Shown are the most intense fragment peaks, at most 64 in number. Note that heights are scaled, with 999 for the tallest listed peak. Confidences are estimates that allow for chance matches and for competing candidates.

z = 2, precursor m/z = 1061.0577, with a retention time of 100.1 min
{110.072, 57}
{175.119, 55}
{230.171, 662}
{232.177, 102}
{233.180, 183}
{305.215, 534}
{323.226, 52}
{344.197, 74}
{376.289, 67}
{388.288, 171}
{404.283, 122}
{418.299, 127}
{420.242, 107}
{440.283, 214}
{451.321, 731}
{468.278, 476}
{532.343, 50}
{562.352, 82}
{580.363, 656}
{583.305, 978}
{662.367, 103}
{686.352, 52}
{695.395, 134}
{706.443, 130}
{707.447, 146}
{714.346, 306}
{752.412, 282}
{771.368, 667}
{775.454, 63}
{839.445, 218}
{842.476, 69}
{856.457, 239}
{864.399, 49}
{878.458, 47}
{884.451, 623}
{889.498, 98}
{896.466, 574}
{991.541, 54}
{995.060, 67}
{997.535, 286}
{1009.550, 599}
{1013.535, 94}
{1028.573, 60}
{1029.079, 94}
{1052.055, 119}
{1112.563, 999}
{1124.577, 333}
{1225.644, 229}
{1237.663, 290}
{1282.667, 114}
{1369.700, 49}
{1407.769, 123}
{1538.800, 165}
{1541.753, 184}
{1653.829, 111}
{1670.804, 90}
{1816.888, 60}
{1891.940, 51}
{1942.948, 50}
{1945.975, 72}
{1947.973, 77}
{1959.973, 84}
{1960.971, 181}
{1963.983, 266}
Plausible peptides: {"[TMTpro]-YDMGILDLGSGDEK[TMTpro]": "very strong, 99%"}
Mods: a TMTpro tag on the N-terminus and a TMTpro tag on K14 | Precursor error: +2.4 ppm | Intensity explained: 74% | Backbone bonds with an ion: 13 of 13 | Source protein: Protein strawberry notch homolog 1 (SBNO1, A3KN83) | Location: 1142-1155 | Stretches of unproven order: none
Identified fragments: 305.215 [tag ion], 440.283 [a1], 451.321 [y1], 468.278 [b1], 562.352 [y2-H2O], 580.363 [y2], 583.305 [b2], 686.352 [a3], 695.395 [y3], 714.346 [b3], 752.412 [y4], 771.368 [b4], 839.445 [y5], 856.457 [a5], 878.458 [y6-H2O], 884.451 [b5], 896.466 [y6], 991.541 [y7-H2O], 997.535 [b6], 1009.550 [y7], 1052.055 [precursor-H2O++], 1112.563 [b7], 1124.577 [y8], 1225.644 [b8], 1237.663 [y9], 1282.667 [b9], 1369.700 [b10], 1407.769 [y11], 1538.800 [y12], 1541.753 [b12], 1653.829 [y13], 1670.804 [b13]

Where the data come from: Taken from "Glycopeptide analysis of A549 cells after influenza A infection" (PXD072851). Sample details: organism: Homo sapiens; influenza A virus; strain: A549; material: cells; fraction: F13. Peptides were generated by digestion with trypsin. The fragmentation method was HCD.